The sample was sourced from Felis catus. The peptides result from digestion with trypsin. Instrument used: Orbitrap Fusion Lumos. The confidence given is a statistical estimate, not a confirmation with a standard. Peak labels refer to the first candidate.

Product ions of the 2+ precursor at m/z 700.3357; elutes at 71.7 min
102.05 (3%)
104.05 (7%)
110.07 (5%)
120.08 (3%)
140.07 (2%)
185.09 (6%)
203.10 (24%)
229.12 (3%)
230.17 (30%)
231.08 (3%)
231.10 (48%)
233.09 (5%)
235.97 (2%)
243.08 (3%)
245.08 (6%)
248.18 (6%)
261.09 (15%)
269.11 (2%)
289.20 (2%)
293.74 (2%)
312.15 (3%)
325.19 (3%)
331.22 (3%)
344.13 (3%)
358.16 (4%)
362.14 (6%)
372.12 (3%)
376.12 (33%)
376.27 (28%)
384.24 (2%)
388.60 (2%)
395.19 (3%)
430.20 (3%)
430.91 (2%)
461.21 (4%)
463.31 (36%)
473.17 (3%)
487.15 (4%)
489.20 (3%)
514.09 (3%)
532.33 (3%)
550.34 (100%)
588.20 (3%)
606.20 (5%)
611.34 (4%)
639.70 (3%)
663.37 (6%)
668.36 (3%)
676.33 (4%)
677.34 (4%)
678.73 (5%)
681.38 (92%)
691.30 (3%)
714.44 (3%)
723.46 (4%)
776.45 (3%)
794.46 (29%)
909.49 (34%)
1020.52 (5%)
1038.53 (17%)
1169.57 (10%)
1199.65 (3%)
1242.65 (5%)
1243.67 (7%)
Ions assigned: 102.05 is imm E, 104.05 is imm M, 203.10 is a2, 229.12 is internal DL, 230.17 is tag ion, 231.10 is b2, 233.09 is internal EM-CO, 243.08 is internal EM-H2O, 245.08 is internal ED, 261.09 is internal EM, 344.13 is b3-H2O, 358.16 is internal EDL, 362.14 is b3, 376.12 is internal MED, 376.27 is y1, 463.31 is y2, 473.17 is b4-H2O, 489.20 is internal MEDL, 532.33 is y3-H2O, 550.34 is y3, 588.20 is b5-H2O, 606.20 is b5, 663.37 is y4-H2O, 681.38 is y4, 776.45 is y5-H2O, 794.46 is y5, 909.49 is y6, 1020.52 is y7-H2O, 1038.53 is y7, 1169.57 is y8
Peptide matches:
#1 TEMEDLMSSK[TMT6plex]	0.99
Mods: a TMT 6/10/11-plex tag on K10
Calculated monoisotopic mass: 1398.6574 Da
Error: -0.4 ppm
Intensity explained: 83%
Bonds covered: 8 of 9
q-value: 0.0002
Taxon: Felis catus
Order taken from the database: T1-E2